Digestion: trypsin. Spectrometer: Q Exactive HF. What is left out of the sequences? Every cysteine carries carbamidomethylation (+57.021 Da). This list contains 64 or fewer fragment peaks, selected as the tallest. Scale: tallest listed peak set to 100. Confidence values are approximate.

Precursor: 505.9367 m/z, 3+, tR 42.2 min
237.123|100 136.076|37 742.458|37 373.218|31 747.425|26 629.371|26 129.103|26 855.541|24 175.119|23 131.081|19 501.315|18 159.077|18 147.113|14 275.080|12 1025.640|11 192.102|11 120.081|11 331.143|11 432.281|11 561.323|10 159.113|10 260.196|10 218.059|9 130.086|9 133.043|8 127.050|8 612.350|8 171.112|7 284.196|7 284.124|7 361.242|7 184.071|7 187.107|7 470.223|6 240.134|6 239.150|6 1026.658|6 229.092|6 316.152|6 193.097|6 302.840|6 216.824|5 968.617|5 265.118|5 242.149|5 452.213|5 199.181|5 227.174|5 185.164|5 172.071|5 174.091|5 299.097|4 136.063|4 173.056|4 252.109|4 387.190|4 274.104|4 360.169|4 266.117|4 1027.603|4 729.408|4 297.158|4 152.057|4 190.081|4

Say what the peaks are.
y(1) +R at 175.119; y(3) +PT at 373.218; y(4) +K at 501.315; y(5) +Q at 629.371; y(6) +L at 742.458; y(7) +L at 855.541; y(8) +L at 968.617; y(9) +G at 1025.640; b(2) +TG at 159.077; b(3) +D at 274.104; y(5)-17 at 612.350; a(2) at 131.081; internal GCG at 275.080; internal GLL at 284.196; internal CGL at 331.143; imm. C(cam) at 133.043

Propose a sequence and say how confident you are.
{"TGDGCGLLLQKPTR": 0.99}
Another precursor seems to contribute: TYSVEATLK, charge 2, m/z 506.27; its peaks: y(1) at 147.113; y(2) at 260.196; b(2) at 265.118; y(3) at 361.242; y(4) at 432.281; y(5) at 561.323; y(7) at 747.425